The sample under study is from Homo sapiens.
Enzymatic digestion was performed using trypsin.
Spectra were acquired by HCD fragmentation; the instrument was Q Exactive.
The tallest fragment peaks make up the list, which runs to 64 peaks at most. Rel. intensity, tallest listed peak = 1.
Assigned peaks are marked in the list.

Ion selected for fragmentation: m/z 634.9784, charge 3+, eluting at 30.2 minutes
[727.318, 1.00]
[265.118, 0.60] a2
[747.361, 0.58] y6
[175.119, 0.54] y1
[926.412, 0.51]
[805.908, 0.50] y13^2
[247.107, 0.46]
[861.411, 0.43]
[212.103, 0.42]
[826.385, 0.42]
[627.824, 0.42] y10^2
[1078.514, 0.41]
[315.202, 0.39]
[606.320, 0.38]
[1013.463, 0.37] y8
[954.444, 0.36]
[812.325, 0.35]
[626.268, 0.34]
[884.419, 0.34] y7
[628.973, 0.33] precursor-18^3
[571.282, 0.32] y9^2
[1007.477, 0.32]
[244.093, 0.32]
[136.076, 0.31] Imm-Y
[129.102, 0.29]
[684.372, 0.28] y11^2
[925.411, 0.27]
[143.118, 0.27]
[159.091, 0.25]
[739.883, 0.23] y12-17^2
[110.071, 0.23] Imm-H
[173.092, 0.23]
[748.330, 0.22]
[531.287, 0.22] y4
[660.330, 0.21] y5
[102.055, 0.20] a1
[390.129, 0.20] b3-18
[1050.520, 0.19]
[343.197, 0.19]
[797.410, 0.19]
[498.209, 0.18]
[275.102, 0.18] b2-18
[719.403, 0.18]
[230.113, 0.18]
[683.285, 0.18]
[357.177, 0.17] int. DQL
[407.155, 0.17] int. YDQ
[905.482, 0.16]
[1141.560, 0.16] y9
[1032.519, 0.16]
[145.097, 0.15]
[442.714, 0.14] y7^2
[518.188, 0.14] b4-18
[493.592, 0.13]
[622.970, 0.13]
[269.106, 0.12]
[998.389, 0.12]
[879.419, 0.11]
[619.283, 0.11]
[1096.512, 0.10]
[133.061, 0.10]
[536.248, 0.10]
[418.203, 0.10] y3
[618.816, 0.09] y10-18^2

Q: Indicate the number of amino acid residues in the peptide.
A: The peptide has 15 residues.

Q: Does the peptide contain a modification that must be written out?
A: None.

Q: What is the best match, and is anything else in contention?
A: EYDQLLKEHSELQDR (confidence 0.99)
Likely interfering peptide: MHEDINEEWISDKTR (3+, m/z 634.96): 269.106: b2 | 606.320: y5 | 719.403: y6 | 905.482: y7 | 998.389: b8